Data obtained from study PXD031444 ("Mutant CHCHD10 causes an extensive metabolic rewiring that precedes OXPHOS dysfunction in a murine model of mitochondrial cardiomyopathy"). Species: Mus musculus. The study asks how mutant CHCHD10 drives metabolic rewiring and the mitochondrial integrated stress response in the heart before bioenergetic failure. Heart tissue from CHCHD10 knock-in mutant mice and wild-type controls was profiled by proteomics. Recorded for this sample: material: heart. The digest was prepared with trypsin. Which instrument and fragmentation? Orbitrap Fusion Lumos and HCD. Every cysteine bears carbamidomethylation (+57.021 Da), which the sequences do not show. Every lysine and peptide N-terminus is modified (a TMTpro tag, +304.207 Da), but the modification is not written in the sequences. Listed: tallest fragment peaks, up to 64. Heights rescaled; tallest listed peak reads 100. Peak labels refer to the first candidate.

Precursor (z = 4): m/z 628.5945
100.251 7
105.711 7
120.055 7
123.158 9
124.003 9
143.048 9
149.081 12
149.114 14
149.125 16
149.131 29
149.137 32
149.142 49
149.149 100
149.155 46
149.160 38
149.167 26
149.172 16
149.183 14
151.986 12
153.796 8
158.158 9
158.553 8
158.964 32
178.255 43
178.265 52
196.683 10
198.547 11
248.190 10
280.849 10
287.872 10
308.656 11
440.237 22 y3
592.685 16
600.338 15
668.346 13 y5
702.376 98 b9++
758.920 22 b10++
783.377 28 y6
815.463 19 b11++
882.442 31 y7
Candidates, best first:
- TRLQQELDDLLVDLDHQR | high, 90%
Modified residues: only the fixed ones | Formula: C101[13C]7H180N30[15N]2O36 | Monoisotopic mass: 2510.3414 Da | Error: +3.0 ppm | Species: Mus musculus | Residues the ladder does not order: T1-D9, L14-D15, H16-R18